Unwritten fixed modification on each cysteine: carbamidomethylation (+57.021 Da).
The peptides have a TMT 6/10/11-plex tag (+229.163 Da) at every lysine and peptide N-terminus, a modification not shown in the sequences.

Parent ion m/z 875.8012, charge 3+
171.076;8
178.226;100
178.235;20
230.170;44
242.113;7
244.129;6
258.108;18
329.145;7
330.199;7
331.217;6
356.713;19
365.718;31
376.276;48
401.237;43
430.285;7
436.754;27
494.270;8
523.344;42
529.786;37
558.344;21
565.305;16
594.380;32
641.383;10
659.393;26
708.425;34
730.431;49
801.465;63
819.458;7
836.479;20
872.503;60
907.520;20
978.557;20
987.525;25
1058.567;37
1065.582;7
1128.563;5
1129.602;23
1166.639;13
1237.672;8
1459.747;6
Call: TVQTAAAN(deam)AASTAATSAAQNAFK [almost certain]
Molecular formula: C106[13C]8H187N29[15N]2O39 | Theoretical neutral mass: 2624.3812 Da | Precursor error: +0.2 ppm | Protein's organism: Rattus norvegicus | Precursor neutral mass: 2624.382 Da | Order taken from the database: S11-A13
Marked peaks: 376.276 y1+, 523.344 y2+, 594.380 y3+, 708.425 y4+, 836.479 y5+, 907.520 y6+, 978.557 y7+, 1065.582 y8+, 1166.639 y9+, 1237.672 y10+, 331.217 b1+, 430.285 b2+, 558.344 b3+, 659.393 b4+, 730.431 b5+, 801.465 b6+, 872.503 b7+, 987.525 b8+, 1058.567 b9+, 1129.602 b10+, 1459.747 b14+, 819.458 y5-NH3+, 641.383 b4-H2O+, 244.129 internal TAA, 258.108 internal AAN(deam), 329.145 internal AAAN(deam), 230.170 tag ion

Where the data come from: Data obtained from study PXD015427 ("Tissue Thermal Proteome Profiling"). Organism of origin: Rattus norvegicus. The digestion used trypsin. Acquisition details: instrument Q Exactive, fragmentation HCD.